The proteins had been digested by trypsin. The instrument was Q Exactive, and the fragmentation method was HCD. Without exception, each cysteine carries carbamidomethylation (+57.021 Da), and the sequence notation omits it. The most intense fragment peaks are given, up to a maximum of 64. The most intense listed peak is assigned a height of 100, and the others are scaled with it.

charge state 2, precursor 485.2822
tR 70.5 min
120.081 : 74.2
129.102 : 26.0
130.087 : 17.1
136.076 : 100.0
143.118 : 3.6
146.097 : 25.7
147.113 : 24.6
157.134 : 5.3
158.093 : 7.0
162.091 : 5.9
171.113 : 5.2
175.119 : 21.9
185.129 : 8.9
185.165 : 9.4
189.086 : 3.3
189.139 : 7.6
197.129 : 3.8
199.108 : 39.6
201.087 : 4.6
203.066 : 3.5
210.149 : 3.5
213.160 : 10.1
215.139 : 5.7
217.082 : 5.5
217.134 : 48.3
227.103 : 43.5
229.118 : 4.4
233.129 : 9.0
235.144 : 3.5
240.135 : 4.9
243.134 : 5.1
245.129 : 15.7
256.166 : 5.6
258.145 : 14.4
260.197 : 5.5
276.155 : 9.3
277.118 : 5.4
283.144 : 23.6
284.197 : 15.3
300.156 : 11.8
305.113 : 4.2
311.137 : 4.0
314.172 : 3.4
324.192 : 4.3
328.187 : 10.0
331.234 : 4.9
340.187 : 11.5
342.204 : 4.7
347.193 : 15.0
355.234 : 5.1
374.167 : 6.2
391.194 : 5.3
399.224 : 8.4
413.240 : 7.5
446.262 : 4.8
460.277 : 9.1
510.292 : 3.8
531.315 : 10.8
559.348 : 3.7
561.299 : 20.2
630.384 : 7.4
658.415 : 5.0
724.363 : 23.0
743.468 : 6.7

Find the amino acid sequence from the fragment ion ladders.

The neutral mass is 968.550 Da for the 2+ precursor at m/z 485.2822.

With water plus a proton (19.018) as the starting point, the y ladder from the C-terminus reads:
y1 147.113: +128.095 = K
y2 276.155: +129.042 = E
y3 347.193: +71.038 = A
y4 460.277: +113.084 = L/I
y5 531.315: +71.038 = A
y6 630.384: +99.069 = V
y7 743.468: +113.084 = L/I
From the final y ion to the full peptide (MH+): 226.09 = perhaps E + P (order unknown)

b ladder from the N-terminus, baseline proton = 1.007:
b2 227.103: +226.096 = perhaps E + P (order unknown)
b3 340.187: +113.084 = L/I
b5 510.292: +170.105 = perhaps A + V, or G + L/I (order unknown)

These steps get as far as [226.096 Da]LVALAEK, leaving the gaps open. L stands for leucine or isoleucine, which have the same mass.

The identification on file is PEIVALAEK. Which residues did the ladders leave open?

226.096 = PE (calculated 226.095)
Calculated mass 968.554 Da; observed 968.550 Da.

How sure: 90%
Matched peaks:
* 129.102 = y1-H2O
* 130.087 = y1-NH3
* 147.113 = y1
* 199.108 = a2
* 227.103 = b2
* 256.166 = ALA internal
* 258.145 = y2-H2O
* 276.155 = y2
* 284.197 = IVA internal
* 314.172 = LAE internal
* 324.192 = EIV-H2O internal
* 340.187 = b3
* 342.204 = EIV internal
* 347.193 = y3
* 355.234 = VALA internal
* 413.240 = EIVA internal
* 460.277 = y4
* 510.292 = b5
* 531.315 = y5
* 630.384 = y6
* 743.468 = y7